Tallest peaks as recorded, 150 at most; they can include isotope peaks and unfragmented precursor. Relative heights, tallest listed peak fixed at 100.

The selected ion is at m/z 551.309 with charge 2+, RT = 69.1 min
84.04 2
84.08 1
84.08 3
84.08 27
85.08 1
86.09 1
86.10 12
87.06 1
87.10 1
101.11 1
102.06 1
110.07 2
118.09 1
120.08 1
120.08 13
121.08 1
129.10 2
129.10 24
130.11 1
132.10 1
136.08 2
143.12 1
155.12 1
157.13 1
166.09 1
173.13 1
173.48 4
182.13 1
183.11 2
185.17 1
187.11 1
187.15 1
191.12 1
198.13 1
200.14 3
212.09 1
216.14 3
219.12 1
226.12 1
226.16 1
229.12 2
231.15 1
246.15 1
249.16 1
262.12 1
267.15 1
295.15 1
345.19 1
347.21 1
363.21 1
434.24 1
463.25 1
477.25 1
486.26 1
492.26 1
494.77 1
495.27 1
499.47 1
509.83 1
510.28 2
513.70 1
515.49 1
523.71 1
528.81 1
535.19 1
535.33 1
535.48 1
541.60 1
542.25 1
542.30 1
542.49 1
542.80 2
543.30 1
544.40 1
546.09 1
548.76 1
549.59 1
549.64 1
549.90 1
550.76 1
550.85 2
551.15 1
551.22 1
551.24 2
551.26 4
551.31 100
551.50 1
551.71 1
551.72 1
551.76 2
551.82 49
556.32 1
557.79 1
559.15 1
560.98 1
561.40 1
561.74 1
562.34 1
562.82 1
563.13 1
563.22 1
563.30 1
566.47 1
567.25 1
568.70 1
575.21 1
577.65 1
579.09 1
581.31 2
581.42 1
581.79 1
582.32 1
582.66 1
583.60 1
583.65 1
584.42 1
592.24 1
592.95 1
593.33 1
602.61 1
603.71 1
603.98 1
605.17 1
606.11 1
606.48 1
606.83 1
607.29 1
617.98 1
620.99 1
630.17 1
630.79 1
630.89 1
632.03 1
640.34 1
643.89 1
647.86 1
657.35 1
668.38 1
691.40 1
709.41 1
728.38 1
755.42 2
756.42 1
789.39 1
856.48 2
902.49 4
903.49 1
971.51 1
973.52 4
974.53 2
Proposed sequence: KAFSKFFNL 99%
Modified residues: none | Chemical formula: C55H80N12O12 | Intensity explained: 52% | Bond coverage: 8 of 8 | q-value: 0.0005 | Protein match: Zinc finger protein 596 (ZNF596, Q8TC21) | Residues: 482-490 | Organism: Homo sapiens | Neutral mass: 1100.603 Da
Peaks accounted for:
551.31,parent++
84.08,K-NH3 immonium
120.08,F immonium
86.10,L/I immonium
973.52,y8
902.49,y7
200.14,b2
542.80,parent-NH3++
856.48,b7
229.12,y2-NH3
755.42,y6
183.11,b2-NH3
510.28,internal-FSKF
974.53,y8 13C
903.49,y7 13C
246.15,y2
101.11,a1
132.10,y1
434.24,b4
562.34,b5
691.40,b6-H2O
363.21,internal-FSK
543.30,parent-NH3++ 13C
87.06,N immonium
345.19,internal-FSK-H2O
182.13,b2-H2O
477.25,b8-NH3++
121.08,F immonium 13C
756.42,y6 13C
87.10,L/I immonium 13C
347.21,b3
709.41,b6
85.08,K-NH3 immonium 13C
668.38,y5

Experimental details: Biological source: Homo sapiens. Sample details: run type: fraction series; strain: SK-N-MC expressing HLA-A*02:01; material: cells; health: Ewing sarcoma; treatment: interferon gamma; dose: 100 IU/mL; time: 24 h; extract: HLA class I peptides (bb7.2 immunoprecipitation); fraction: 10. Keep in mind that nobody digested this sample with a protease before measuring it. Instrument = Orbitrap Fusion; fragmentation = HCD.